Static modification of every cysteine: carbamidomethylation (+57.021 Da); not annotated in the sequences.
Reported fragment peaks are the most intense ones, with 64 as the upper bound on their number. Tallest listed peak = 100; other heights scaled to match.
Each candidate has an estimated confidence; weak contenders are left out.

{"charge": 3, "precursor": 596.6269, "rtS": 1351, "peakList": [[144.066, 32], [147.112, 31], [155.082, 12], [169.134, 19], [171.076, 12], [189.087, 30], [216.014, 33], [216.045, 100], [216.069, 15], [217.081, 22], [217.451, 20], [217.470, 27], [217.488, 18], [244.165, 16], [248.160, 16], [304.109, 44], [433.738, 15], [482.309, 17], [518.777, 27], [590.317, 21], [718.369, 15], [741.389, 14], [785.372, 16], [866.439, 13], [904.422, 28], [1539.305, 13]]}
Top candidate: DTDEKPVVDAQNEVTK
Probability: 0.90
Close rivals: none in contention
Calculated monoisotopic mass: 1786.8585 Da
Intensity explained: 36%
Protein match: LRR binding FLII interacting protein 1 (LRRFIP1, A0A3Q1MHP5)
Position in protein: 899-914
Organism: Bos taurus
Observed mass: 1786.859 Da
Order not fixed by the main ion series: D1-T2, D3-V7, D9-A10, N12-V14
Identified fragments: y1 +K = 147.112, y2 +T = 248.160, y5 +NEV = 590.317, y6 +Q = 718.369, y8 +DA = 904.422, b2 +DT = 217.081, b7 = 785.372, a2 = 189.087, a3 = 304.109

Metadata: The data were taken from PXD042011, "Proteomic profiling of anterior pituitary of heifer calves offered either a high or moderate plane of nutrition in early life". The analysed material came from Bos taurus. Recorded for this sample: material: anterior pituitary; time: 21 weeks of age. For digestion, trypsin was used. These are HCD spectra acquired on Q Exactive HF.